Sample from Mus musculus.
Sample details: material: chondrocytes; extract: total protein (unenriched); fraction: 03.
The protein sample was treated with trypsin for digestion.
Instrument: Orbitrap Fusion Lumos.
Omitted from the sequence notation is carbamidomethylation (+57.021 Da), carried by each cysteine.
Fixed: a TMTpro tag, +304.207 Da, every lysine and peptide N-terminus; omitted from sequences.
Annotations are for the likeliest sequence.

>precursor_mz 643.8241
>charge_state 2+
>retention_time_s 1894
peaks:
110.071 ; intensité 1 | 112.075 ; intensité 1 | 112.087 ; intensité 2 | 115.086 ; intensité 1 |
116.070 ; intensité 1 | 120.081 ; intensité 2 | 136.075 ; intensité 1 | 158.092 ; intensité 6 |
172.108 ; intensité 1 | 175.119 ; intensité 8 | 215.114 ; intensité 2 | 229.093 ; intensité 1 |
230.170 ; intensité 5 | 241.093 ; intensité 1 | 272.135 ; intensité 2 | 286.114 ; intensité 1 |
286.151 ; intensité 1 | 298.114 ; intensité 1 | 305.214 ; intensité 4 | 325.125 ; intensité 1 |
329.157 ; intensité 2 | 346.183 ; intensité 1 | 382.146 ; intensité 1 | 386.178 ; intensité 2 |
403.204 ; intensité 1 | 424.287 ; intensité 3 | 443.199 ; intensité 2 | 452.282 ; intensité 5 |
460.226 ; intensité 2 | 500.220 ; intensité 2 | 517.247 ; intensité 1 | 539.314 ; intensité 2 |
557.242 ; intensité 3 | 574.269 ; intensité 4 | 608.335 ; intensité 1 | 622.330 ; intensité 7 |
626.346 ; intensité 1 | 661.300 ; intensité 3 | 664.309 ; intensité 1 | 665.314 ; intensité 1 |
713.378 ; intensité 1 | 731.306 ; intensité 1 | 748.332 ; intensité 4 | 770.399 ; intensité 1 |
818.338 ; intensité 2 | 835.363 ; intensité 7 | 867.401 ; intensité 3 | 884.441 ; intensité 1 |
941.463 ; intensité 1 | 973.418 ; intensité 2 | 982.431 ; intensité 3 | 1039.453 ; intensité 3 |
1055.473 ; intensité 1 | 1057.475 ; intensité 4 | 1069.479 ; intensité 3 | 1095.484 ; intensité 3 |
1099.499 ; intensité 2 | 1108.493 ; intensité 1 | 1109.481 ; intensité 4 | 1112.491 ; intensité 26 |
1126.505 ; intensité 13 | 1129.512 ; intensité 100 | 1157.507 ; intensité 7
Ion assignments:
ion	m/z
y1 +R	175.119
y4 +GGG	346.183
y5 +G	403.204
y6 +G	460.226
y7 +G	517.247
y8 +G	574.269
y9 +S	661.300
y10 +S	748.332
y11 +S	835.363
b1 +F	452.282
b2 +S	539.314
b3 +S	626.346
b4 +S	713.378
b5 +G	770.399
b7 +GG	884.441
b8 +G	941.463
y1-NH3	158.092
y2-NH3	215.114
y3-NH3	272.135
y4-NH3	329.157
y5-NH3	386.178
y6-NH3	443.199
y7-NH3	500.220
y8-NH3	557.242
y10-NH3	731.306
y11-NH3	818.338
b3-H2O	608.335
a1	424.287
int GGGG	229.093
immonium R-NH3	112.087
immonium F	120.081
intact tag	305.214
Proposed peptides:
* FSSSGGGGGGGR (near certain)
Molecular formula: C46[13C]7H84N16[15N]2O19
Precursor error: +0.1 ppm
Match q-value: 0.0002
Organism: Homo sapiens
Observed mass: 1285.634 Da
Order not fixed by the main ion series: none